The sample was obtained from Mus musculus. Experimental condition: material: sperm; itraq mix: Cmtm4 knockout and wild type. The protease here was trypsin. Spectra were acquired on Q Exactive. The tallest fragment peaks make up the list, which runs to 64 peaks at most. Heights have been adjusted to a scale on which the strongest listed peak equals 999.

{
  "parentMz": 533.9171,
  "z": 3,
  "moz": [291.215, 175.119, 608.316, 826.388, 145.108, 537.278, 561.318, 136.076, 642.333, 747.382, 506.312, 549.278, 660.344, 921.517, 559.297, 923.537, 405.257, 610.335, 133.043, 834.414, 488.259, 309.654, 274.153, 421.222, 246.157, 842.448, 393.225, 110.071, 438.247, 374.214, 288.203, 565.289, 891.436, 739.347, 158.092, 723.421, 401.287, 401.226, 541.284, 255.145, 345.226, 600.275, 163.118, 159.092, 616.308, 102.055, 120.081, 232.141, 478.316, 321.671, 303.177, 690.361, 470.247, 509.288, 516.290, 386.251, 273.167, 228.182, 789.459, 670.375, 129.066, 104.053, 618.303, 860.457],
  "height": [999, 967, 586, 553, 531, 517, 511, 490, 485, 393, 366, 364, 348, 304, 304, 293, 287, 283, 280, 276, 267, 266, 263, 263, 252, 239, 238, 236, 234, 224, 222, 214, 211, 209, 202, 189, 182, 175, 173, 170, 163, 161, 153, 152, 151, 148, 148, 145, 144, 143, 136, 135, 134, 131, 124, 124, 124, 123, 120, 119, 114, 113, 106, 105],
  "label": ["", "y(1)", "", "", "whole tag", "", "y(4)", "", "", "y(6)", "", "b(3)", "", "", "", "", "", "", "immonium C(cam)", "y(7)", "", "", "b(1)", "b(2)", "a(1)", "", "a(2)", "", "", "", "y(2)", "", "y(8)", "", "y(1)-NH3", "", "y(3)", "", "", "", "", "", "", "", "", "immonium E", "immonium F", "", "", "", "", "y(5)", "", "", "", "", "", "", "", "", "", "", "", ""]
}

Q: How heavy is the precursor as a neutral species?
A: The neutral mass is 1598.729 Da, from (m/z − 1.00728) × 3.

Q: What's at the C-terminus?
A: R = arginine.

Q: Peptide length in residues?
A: The peptide has 12 residues.

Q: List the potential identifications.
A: [iTRAQ4plex]-EFQC[Carbamidomethyl]GSGEC[Carbamidomethyl]ILR
How sure: high, 99%

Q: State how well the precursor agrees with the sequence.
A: The error is -0.5 ppm, given a calculated m/z of 533.9174.